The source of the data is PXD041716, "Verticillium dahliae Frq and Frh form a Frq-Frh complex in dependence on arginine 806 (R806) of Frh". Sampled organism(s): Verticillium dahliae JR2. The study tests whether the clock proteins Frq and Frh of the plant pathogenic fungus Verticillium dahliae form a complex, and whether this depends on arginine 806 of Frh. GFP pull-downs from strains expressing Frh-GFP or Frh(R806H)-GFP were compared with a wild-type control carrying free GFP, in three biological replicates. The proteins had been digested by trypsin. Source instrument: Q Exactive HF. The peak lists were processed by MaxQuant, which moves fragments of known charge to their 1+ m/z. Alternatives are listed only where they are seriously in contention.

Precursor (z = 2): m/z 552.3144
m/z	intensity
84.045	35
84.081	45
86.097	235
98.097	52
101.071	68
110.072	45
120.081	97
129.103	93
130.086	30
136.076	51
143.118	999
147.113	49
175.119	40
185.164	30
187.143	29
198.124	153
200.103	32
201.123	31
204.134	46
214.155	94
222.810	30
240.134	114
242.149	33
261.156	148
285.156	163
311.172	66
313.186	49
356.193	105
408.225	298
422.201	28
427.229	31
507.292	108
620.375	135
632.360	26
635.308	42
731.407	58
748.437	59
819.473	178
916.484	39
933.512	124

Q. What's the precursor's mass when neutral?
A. 1102.614 Da [(m/z − 1.00728) × 2].

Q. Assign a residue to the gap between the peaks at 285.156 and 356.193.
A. The match is alanine (A): gap 71.037, residue mass 71.037.

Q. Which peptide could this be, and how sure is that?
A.
- (cam)-LNAQLVFGGK	0.85

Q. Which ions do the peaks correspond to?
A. 143.118 (a1); 408.225 (y4); 86.097 (imm. L/I); 819.473 (y8); 285.156 (b2); 261.156 (y3); 620.375 (y6); 933.512 (y9); 507.292 (y5); 356.193 (b3); 120.081 (imm. F); 214.155 (internal QL-CO); 129.103 (y1-H2O); 101.071 (imm. Q); 748.437 (y7); 731.407 (y7-NH3); 147.113 (y1); 313.186 (internal AQL); 204.134 (y2); 84.081 (imm. K-NH3); 916.484 (y9-NH3); 84.045 (imm. Q-NH3); 242.149 (internal QL); 200.103 (internal AQ); 427.229 (internal NAQL); 130.086 (y1-NH3)

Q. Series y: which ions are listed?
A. y1, y2, y3, y4, y5, y6, y7, y8 and y9.

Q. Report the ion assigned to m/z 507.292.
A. The m/z 507.292 peak is y5, meaning the last 5 residues (VFGGK), charge 1+.

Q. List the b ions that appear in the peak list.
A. b2 and b3.